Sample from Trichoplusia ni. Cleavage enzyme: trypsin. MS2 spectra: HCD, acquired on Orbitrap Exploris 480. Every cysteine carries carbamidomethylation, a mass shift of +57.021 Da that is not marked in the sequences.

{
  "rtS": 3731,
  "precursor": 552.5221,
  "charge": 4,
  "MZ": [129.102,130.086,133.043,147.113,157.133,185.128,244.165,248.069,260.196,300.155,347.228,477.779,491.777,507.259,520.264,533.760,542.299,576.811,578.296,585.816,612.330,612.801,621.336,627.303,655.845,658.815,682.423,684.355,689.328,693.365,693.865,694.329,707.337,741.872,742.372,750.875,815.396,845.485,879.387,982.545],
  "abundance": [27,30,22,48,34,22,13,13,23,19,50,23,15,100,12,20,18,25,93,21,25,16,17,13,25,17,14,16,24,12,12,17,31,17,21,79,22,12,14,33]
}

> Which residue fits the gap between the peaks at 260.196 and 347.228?
The separation is 87.032, consistent with serine (S) at residue mass 87.032.

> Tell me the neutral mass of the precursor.
Using (m/z − 1.00728) × 4, the mass is 2206.059 Da.

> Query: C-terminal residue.
Lysine (K).

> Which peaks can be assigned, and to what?
- y_1 +K, 147.113
- y_2 +L, 260.196
- y_3 +S, 347.228
- y_4 +C, 507.259
- y_5 +A, 578.296
- y_6 +E, 707.337
- y_8 +GD, 879.387
- b_2 +LA, 185.128
- b_3 +D, 300.155
- b_6 +LLR, 682.423
- b_7 +Y, 845.485
- b_8 +H, 982.545
- b_8^2, 491.777
- b_9^2 +T, 542.299
- b_10^2 +S, 585.816
- b_11^2 +A, 621.336
- b_13^2 +SG, 693.365
- b_14^2 +D, 750.875
- b_15^2 +E, 815.396
- y_1-18, 129.102
- y_1-17, 130.086
- y_6-18, 689.328
- b_10-18^2, 576.811
- b_11-18^2, 612.330
- b_12-18^2, 655.845
- b_13-18^2, 684.355
- b_14-18^2, 741.872
- a_2, 157.133
- CS internal, 248.069
- C(cam) immonium, 133.043
- b_13^2 13C, 693.865
- b_14-18^2 13C, 742.372

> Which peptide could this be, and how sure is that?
{"LADLLRYHTSASGDEACSLK": "high, 99%"}

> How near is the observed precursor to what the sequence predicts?
By calculation the m/z is 552.5245, which means an error of -4.3 ppm.

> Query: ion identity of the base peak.
Ion: y_4. m/z: 507.259. Corresponds to the last 4 residues (CSLK), charge 1+.